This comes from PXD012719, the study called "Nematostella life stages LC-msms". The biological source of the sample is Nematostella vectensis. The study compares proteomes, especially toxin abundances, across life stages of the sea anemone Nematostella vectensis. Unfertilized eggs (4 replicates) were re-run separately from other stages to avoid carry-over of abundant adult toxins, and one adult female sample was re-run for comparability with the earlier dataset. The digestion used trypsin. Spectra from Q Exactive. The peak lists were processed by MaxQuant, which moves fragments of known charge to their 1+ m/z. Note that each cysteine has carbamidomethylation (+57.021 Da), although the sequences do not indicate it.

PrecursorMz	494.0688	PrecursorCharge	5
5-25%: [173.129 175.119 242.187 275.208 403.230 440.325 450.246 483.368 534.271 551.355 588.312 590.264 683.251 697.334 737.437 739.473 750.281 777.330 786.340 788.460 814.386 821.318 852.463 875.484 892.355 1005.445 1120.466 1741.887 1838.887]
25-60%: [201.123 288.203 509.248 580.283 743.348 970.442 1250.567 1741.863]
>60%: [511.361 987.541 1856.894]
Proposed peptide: KVLVAVDGSEHSHAALDWYLKK, probability 90%
PTMs: none
Error: +0.4 ppm
Share of listed intensity explained: 34%
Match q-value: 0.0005
Protein match: UspA domain-containing protein (NEMVEDRAFT_v1g242155, A7S1B4)
Position in protein: 4-25
Precursor neutral mass: 2465.308 Da
Peak labels:
b5: 511.361
y16: 1856.894
y15: 1741.863
b4: 440.325
y6: 852.463
y5: 737.437
y4: 551.355
y16-H2O: 1838.887
a5: 483.368
y2: 275.208